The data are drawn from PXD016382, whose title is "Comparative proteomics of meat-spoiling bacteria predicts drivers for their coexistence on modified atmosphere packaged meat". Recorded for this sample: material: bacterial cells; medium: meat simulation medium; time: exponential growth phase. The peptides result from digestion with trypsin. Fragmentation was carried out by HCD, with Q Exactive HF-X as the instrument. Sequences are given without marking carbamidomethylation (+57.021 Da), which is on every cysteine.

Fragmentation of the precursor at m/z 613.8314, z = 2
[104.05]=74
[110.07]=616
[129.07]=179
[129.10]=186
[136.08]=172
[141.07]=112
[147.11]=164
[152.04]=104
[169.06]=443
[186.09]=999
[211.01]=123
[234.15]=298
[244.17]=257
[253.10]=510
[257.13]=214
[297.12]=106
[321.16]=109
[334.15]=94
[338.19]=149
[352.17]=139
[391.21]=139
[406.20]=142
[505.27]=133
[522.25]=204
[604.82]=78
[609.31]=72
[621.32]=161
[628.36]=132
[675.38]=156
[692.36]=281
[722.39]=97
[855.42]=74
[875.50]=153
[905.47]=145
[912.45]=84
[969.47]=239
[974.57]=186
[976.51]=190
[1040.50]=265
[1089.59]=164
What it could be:
* HDVTVGIVGDSK (prob. 99%)
PTMs: none
Elemental formula: C52H87N15O19
Calculated mass: 1225.6303 Da
Order not fixed by the main ion series: T4-V5, G9-D10
Marked peaks:
  110.07 immonium H
  253.10 b2
  234.15 y2
  129.10 y1-H2O
  974.57 y10
  147.11 y1
  1089.59 y11
  675.38 y7
  875.50 y9
  406.20 y4
  352.17 b3
  505.27 y5
  722.39 b7
  334.15 b3-H2O
  609.31 b6